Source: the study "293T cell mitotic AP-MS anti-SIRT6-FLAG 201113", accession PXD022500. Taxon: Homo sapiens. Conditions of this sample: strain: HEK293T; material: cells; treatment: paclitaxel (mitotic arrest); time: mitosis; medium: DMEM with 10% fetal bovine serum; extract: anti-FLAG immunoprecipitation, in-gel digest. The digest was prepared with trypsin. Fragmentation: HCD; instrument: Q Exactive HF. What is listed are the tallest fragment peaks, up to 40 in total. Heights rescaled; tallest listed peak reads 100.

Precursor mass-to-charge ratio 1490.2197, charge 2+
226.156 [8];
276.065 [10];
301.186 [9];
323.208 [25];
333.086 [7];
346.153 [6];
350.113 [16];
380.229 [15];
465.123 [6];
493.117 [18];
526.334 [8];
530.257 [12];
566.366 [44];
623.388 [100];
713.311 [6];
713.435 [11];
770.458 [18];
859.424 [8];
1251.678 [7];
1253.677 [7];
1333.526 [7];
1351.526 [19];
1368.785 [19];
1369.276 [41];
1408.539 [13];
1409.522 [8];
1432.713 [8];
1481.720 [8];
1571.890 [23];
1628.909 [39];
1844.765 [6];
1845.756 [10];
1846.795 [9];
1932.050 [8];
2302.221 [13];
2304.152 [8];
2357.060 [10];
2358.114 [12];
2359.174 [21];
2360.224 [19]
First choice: DC(cam)GC(cam)KPC(cam)IC(cam)TVPEVSSVFIFPPK(cam)PK (confidence 0.30); something unlisted (confidence 0.70)
Labelled peaks:
226.156 [8] y2-H2O+;
276.065 [10] b2+;
301.186 [9] ?;
323.208 [25] ?;
333.086 [7] b3+;
346.153 [6] internal-GC(cam)K;
350.113 [16] ?;
380.229 [15] internal-PPK(cam);
465.123 [6] a4+;
493.117 [18] b4+;
526.334 [8] y4+;
530.257 [12] ?;
566.366 [44] ?;
623.388 [100] y5+;
713.311 [6] ?;
713.435 [11] ?;
770.458 [18] y6+;
859.424 [8] ?;
1251.678 [7] ?;
1253.677 [7] ?;
1333.526 [7] b11-H2O+;
1351.526 [19] b11+;
1368.785 [19] ?;
1369.276 [41] ?;
1408.539 [13] ?;
1409.522 [8] ?;
1432.713 [8] y24++;
1481.720 [8] precursor-NH3++;
1571.890 [23] ?;
1628.909 [39] y14+;
1844.765 [6] ?;
1845.756 [10] ?;
1846.795 [9] ?;
1932.050 [8] ?;
2302.221 [13] ?;
2304.152 [8] ?;
2357.060 [10] b20+;
2358.114 [12] ?;
2359.174 [21] ?;
2360.224 [19] ?